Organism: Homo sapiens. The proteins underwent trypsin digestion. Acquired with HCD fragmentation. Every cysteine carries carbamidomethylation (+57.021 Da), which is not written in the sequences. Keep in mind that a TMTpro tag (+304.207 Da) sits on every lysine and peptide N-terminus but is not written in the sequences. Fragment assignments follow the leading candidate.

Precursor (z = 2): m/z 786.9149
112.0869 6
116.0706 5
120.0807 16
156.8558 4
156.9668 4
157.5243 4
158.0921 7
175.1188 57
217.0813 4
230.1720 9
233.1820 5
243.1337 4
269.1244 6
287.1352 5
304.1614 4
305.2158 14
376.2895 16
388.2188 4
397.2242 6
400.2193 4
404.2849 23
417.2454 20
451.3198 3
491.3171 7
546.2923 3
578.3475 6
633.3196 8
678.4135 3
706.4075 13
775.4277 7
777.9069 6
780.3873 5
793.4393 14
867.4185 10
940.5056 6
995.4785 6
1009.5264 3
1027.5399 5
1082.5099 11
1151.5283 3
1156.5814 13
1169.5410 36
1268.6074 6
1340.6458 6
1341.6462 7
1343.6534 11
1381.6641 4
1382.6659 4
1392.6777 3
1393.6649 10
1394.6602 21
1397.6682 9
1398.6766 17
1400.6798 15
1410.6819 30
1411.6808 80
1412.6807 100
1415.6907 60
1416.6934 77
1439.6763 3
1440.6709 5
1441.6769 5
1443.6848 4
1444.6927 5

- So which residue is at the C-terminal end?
  The residue is arginine (R).

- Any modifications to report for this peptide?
  No reportable modification.

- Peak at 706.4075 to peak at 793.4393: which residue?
  The residue matching the gap of 87.0318 is serine (S), residue mass 87.0320.

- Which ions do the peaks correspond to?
  y1 at 175.1188, y2 at 304.1614, y3 at 417.2454, y4 at 546.2923, y5 at 633.3196, y6 at 780.3873, y7 at 867.4185, y8 at 995.4785, y9 at 1082.5099, y10 at 1169.5410, b1 at 404.2849, b2 at 491.3171, b3 at 578.3475, b4 at 706.4075, b5 at 793.4393, b6 at 940.5056, b7 at 1027.5399, b8 at 1156.5814, y1-NH3 at 158.0921, y2-NH3 at 287.1352, y3-NH3 at 400.2193, y10-H2O at 1151.5283, b5-H2O at 775.4277, b7-H2O at 1009.5264, a1 at 376.2895, a4 at 678.4135, precursor-H2O^2 at 777.9069, imm(R-NH3) at 112.0869, imm(F) at 120.0807, cleaved tag at 305.2158

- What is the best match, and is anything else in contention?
  #1 VSSQSFSEIER | 0.99

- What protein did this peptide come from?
  ADP-ribosylation factor GTPase-activating protein 2 (ARFGAP2, Q8N6H7), residues 236 to 246.

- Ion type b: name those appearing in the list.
  b1, b2, b3, b4, b5, b6, b7 and b8.